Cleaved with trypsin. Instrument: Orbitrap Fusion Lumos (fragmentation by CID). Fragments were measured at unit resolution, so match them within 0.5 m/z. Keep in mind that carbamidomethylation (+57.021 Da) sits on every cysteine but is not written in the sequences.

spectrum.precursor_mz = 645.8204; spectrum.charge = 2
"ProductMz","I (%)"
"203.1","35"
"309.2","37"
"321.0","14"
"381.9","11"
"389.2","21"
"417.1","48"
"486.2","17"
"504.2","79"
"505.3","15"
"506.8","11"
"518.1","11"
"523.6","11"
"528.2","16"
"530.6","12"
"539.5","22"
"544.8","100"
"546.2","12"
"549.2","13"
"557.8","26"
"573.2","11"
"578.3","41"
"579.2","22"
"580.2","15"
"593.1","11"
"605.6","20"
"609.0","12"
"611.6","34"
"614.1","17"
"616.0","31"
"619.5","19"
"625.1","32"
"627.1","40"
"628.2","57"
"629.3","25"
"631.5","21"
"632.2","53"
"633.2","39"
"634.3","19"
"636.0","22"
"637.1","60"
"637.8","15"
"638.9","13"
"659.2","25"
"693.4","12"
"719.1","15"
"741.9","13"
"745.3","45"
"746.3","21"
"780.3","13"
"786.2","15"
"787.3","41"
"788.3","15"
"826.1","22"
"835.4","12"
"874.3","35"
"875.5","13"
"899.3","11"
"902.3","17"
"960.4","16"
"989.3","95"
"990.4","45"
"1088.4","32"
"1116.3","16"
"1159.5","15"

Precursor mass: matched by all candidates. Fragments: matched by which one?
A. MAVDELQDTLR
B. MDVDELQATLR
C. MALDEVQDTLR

Candidate A, MAVDELQDTLR. Series b and y, matched ions: 17 for A, 5 for B and 12 for C.

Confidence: 99%
Fragment ions:
544.8,y9++
989.3,y8
504.2,y4
637.1,prec-H2O++
632.2,y5
417.1,b4
745.3,y6
990.4,y8 isotope
787.3,b7
874.3,y7
203.1,b2
1088.4,y9
659.2,b6
389.2,y3
746.3,y6 isotope
486.2,y4-H2O or y8-H2O++
902.3,b8
1116.3,b10
1159.5,y10
505.3,y4 isotope
788.3,b7 isotope
875.5,y7 isotope
546.2,b5
518.1,a5